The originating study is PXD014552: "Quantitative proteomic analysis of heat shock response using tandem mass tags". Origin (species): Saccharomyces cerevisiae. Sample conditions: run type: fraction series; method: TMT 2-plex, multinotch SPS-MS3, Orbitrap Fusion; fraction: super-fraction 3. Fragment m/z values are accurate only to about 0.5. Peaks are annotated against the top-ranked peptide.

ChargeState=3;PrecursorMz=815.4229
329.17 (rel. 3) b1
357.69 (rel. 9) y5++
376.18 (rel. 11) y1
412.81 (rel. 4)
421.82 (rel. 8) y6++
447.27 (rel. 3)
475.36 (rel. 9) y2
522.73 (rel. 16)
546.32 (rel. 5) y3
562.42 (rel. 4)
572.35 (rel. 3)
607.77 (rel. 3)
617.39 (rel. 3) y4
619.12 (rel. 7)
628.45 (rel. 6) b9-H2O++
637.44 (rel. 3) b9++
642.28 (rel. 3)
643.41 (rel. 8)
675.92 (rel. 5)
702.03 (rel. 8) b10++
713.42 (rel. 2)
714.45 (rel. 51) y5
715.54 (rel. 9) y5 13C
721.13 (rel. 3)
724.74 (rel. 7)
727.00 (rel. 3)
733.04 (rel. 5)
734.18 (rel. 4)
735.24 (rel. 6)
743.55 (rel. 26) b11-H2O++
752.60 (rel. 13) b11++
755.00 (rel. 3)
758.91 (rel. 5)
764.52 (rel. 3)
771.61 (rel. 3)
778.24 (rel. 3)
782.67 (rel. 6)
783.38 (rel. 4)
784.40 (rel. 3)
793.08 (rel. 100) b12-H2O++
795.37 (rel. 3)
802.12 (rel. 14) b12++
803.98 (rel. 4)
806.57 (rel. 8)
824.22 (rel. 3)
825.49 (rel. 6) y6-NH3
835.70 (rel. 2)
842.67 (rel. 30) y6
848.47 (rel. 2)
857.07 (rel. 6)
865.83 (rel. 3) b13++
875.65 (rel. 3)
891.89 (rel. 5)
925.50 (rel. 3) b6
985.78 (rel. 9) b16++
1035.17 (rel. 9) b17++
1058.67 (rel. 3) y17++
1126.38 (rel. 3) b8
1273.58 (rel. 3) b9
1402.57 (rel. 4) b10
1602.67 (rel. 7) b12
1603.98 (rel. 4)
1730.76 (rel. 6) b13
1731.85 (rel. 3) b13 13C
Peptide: [TMT6plex]-VYGTDC[Carbamidomethyl]NSFETVQPAAVK[TMT6plex] - confident, 99%
Modifications: a TMT 6/10/11-plex tag on the N-terminus, carbamidomethylation on C6 and a TMT 6/10/11-plex tag on K18
Formula: C102[13C]8H172N24[15N]2O34S
Calculated mass: 2443.2459 Da
Precursor error: +0.4 ppm
Backbone bonds with an ion: 12 of 17
Protein: Probable family 17 glucosidase SCW11 (SCW11, P53189)
Residues: 318-335
Taxon: Saccharomyces cerevisiae
Stretches of unproven order: Y2-C6, N7-S8